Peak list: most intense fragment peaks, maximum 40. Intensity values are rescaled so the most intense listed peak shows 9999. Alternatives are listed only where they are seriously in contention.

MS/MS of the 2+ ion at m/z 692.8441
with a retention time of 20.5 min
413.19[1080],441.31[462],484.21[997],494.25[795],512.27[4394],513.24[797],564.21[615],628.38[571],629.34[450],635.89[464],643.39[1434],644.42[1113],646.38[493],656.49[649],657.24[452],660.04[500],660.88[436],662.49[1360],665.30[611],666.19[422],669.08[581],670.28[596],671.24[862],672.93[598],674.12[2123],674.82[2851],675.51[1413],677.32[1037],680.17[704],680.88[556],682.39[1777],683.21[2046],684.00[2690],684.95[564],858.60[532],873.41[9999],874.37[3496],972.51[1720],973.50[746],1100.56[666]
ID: AAAAGAVPSDAAAADR
Conf.: 90%
Monoisotopic mass: 1383.6743 Da; Explained intensity: 53%; Backbone bonds with an ion: 3 of 15; From protein: HotDog ACOT-type domain-containing protein (CHLRE_03g148450v5, A0A2K3DVI7); Protein's organism: Chlamydomonas reinhardtii; Precursor neutral mass: 1383.674 Da; Residues whose order the peaks leave open: G5-A6, P8-R16
Ions assigned: 873.41: y9, 972.51: y10, 1100.56: y12, 413.19: b6, 512.27: b7, 671.24: y7-H2O, 494.25: b7-H2O, 484.21: a7, 684.00: parent-H2O 2+, 513.24: b7 M+1, 874.37: y9 M+1, 973.50: y10 M+1

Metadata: Sample: Chlamydomonas reinhardtii. Experimental condition: run type: fraction series; material: whole cells; fraction: 50. Cleavage enzyme: trypsin. The technique used to fragment the peptides was CID. Low-resolution MS/MS; allow 0.5 m/z on fragment masses.